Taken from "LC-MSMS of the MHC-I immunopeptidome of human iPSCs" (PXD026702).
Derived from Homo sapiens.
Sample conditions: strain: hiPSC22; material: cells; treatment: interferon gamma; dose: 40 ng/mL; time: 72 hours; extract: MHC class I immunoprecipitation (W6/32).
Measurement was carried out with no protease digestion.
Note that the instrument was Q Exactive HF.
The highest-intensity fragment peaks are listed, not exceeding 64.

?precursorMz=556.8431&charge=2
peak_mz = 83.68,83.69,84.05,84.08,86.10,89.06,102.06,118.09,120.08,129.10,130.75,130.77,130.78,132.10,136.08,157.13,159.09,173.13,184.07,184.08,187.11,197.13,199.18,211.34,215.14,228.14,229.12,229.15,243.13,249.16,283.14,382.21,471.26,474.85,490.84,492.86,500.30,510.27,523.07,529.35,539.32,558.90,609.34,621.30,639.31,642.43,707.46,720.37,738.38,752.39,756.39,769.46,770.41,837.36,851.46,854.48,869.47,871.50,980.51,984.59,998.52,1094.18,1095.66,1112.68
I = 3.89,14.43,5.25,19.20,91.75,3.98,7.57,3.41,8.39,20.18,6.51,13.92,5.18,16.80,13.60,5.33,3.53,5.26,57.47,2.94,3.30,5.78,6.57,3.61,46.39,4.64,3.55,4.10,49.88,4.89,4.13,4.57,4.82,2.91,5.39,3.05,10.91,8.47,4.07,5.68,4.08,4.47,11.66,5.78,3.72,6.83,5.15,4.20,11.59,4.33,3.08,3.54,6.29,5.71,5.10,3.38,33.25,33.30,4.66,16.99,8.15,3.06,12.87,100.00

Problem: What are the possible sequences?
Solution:
#1 KLNDLIQRL | confident, 99%

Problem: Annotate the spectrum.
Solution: 84.05 (Q-NH3 immonium), 84.08 (K-NH3 immonium), 86.10 (L/I immonium), 132.10 (y1), 471.26 (b4), 529.35 (y4), 642.43 (y5), 854.48 (y7-NH3), 871.50 (y7), 984.59 (y8), 1112.68 (p)

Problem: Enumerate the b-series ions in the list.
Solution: b4.

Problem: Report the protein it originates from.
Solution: Coatomer subunit alpha (COPA, P53621), residues 1002 to 1010.

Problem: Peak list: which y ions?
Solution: y1, y4, y5, y7 and y8.

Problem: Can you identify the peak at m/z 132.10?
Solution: m/z 132.10 is y1: the last residue (L), charge 1+.